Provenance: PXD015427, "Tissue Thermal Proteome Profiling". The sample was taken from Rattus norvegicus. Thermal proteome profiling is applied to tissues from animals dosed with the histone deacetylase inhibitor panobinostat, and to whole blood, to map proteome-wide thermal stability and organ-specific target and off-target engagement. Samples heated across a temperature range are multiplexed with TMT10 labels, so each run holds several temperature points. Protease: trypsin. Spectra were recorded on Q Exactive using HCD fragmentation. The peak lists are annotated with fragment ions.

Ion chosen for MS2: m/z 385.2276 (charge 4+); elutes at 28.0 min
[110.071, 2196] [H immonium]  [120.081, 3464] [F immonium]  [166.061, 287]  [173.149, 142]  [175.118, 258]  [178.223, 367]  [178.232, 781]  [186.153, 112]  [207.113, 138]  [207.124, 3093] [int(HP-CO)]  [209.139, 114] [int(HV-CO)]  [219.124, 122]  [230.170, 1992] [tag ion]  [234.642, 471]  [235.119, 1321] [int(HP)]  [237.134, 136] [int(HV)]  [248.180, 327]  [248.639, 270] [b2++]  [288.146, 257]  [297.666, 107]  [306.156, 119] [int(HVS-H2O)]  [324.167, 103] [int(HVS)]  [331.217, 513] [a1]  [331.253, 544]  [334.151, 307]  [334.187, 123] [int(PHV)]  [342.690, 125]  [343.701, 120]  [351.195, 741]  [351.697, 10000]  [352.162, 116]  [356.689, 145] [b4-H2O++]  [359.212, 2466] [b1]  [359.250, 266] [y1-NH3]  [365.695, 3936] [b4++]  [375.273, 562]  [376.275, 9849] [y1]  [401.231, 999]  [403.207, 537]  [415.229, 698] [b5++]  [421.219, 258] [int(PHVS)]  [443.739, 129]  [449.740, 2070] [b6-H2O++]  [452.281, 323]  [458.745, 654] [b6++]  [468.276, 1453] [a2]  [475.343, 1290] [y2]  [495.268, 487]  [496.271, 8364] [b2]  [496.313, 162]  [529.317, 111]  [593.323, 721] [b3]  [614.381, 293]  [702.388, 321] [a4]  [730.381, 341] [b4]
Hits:
* [TMT6plex]-EHPHVSFVK[TMT6plex]: 99%
Formula: C66[13C]8H114N16[15N]2O17 | Mass error: -0.4 ppm | Backbone bonds with an ion: 8 of 8 | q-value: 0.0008 | Protein: Glutaredoxin-3 (Glrx3, Q9JLZ1) | Taxon: Rattus norvegicus | Measured neutral mass: 1536.881 Da | Order taken from the database: none